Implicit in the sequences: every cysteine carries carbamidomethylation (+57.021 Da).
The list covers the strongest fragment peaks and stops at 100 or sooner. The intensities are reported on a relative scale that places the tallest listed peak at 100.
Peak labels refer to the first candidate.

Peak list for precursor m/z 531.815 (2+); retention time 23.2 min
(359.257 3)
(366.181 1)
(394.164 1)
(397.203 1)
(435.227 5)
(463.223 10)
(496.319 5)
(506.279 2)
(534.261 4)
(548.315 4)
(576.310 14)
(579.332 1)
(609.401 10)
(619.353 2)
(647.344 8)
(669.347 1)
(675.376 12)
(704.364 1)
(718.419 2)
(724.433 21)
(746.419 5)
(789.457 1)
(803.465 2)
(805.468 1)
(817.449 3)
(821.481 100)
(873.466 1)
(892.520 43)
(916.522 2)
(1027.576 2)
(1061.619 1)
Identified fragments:
| m/z | ion |
|---|---|
| 359.257 | y(3) |
| 496.319 | y(4) |
| 609.401 | y(5) |
| 724.433 | y(6) |
| 821.481 | y(7) |
| 892.520 | y(8) |
| 704.364 | b(7) |
| 817.449 | b(8) |
| 916.522 | b(9) |
| 803.465 | y(7)-H2O |
| 789.457 | a(8) |
| 397.203 | internal IAPD |
| 463.223 | internal PDLH |
| 576.310 | internal PDLHI |
| 675.376 | internal PDLHIV |
Top candidate: GIAPDLHIVK
Match confidence: 99%
Other contenders: none
Formula: C49H83N13O13
Calculated mass: 1061.6233 Da
Share of listed intensity explained: 85%
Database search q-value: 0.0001
Species: Periconia digitata
Measured neutral mass: 1061.615 Da

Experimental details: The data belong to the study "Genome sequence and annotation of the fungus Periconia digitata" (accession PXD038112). This one is from Periconia digitata. Sample conditions: strain: Y3 (CNCM I-4278); material: mycelium. Digest: trypsin. For these measurements the instrument was timsTOF Pro.